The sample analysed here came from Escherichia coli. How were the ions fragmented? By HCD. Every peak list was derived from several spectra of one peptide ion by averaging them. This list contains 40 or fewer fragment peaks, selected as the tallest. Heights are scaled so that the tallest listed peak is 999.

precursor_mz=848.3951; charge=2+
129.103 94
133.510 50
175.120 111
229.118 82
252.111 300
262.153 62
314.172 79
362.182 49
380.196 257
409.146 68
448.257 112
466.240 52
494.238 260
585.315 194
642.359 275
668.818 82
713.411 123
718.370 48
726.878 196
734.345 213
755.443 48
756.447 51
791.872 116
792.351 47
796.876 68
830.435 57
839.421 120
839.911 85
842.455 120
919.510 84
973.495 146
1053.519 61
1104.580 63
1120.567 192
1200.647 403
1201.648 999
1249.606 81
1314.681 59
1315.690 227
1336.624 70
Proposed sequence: IDMSEFMEKHSVSR
Probability: 99%
PTMs: none
Molecular formula: C71H114N20O24S2
Monoisotopic mass: 1694.7756 Da
Taxon: Escherichia coli
Stretches of unproven order: I1-D2, S11-V12
Fragment ions: 175.12 = y1; 262.15 = y2; 448.26 = y4; 585.32 = y5; 713.41 = y6; 842.46 = y7; 973.50 = y8; 1120.57 = y9; 1249.61 = y10; 668.82 = y11 2+; 734.35 = y12 2+; 229.12 = b2